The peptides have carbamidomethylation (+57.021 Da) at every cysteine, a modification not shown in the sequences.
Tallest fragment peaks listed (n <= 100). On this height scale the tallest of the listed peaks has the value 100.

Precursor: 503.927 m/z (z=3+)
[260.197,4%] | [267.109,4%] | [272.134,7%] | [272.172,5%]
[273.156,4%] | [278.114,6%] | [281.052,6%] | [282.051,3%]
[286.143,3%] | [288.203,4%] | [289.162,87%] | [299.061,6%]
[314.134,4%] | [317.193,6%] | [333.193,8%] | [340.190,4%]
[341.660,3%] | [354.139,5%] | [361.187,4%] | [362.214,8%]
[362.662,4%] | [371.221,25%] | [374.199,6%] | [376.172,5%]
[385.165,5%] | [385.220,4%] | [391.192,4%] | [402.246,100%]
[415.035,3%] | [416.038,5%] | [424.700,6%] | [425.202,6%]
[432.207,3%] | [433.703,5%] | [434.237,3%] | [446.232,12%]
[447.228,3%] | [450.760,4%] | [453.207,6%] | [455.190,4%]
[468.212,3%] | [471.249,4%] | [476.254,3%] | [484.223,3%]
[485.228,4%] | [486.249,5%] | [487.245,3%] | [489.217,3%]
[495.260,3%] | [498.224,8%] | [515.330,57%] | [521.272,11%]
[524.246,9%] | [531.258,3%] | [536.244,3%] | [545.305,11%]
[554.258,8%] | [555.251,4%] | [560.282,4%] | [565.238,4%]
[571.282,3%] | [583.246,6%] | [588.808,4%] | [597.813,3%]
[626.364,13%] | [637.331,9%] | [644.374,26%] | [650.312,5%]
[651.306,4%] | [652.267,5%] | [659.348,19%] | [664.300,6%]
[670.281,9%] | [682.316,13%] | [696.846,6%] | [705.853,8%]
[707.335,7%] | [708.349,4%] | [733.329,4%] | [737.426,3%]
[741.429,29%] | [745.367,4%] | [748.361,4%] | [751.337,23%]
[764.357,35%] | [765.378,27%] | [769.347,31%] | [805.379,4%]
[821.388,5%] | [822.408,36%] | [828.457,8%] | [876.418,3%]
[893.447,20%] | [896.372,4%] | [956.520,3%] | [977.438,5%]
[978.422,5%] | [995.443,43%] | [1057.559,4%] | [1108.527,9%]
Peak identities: y3+ +GGR (289.162) | y4+ +L (402.246) | y5+ +I (515.330) | y6+ +E (644.374) | y7+ +P (741.429) | y7++ (371.221) | y8+ +S (828.457) | y9+ +Q (956.520) | y10+ +T (1057.559) | y11++ +H (597.813) | y13++ +SE (705.853) | b4+ (453.207) | b5+ +T (554.258) | b6+ +Q (682.316) | b6++ (341.660) | b7+ +S (769.347) | b8++ +P (433.703) | b9+ +E (995.443) | b9++ (498.224) | b10+ +I (1108.527) | y3-NH3+ (272.134) | y4-NH3+ (385.220) | y6-H2O+ (626.364) | y7-H2O++ (362.214) | y11-H2O++ (588.808) | y13-H2O++ (696.846) | b5-H2O+ (536.244) | b6-H2O+ (664.300) | b7-H2O+ (751.337) | b7-H2O++ (376.172) | b8-H2O++ (424.700) | b9-H2O+ (977.438) | b9-NH3+ (978.422) | b9-H2O++ (489.217) | int(EH) (267.109) | int(SPE) (314.134) | int(PEI) (340.190) | int(SEH) (354.139) | int(SEHT) (455.190) | b8-H2O++ iso1 (425.202)
Peptide call: VSEHTQSPEILGGR
Conf.: 99%
Mods: none
Calculated mass: 1508.7583 Da
Share of listed intensity explained: 60%
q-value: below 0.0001
Neutral mass: 1508.759 Da
Residues whose order the peaks leave open: S2-E3, G12-R14
Apparently also in the isolation window: ELGGESTWK (2+, m/z 503.75): y2+ (333.193) | y3+ (434.237) | y4+ (521.272) | y5+ (650.312) | y6+ (707.335) | y7+ (764.357)

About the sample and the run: The sample comes from Myxococcus xanthus. Recorded for this sample: material: cells; treatment: biotin 100 µM and cephalexin 35 µg/ml; time: 4 h; medium: 1% CTT liquid medium; extract: streptavidin enrichment of biotinylated proteins, on-bead tryptic digest. Digest: trypsin. MS2 spectra: HCD, acquired on Orbitrap Exploris 480.